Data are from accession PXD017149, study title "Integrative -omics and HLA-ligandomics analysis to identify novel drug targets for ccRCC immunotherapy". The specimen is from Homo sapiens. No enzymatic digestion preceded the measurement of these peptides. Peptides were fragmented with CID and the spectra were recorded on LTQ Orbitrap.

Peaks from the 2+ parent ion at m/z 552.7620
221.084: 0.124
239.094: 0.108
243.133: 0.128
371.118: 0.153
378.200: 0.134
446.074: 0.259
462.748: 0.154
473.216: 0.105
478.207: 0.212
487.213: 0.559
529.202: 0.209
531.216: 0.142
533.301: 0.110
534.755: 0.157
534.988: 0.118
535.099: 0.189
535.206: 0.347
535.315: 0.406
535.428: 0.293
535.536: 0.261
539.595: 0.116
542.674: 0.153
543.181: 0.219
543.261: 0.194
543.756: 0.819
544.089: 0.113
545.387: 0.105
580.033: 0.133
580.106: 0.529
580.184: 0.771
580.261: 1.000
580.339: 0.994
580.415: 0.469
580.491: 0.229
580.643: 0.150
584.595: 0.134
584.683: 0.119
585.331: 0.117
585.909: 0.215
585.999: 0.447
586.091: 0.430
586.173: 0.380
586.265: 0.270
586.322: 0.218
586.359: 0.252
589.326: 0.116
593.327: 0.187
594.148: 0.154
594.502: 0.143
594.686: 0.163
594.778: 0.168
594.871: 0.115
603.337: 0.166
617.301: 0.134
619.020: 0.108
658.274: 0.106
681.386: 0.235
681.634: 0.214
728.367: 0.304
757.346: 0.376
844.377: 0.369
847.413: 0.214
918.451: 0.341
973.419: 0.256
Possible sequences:
  GEADERVSEL, probability 80%
  GEADREVSEI, probability 20%
Peak assignments under the best match: 243.133: y2-H2O | 478.207: b9-H2O^2 | 487.213: b9^2 | 543.756: precursor-H2O^2 | 585.331: y5-H2O | 586.322: y5-NH3 | 658.274: b6 | 757.346: b7 | 844.377: b8 | 847.413: y7 | 918.451: y8 | 973.419: b9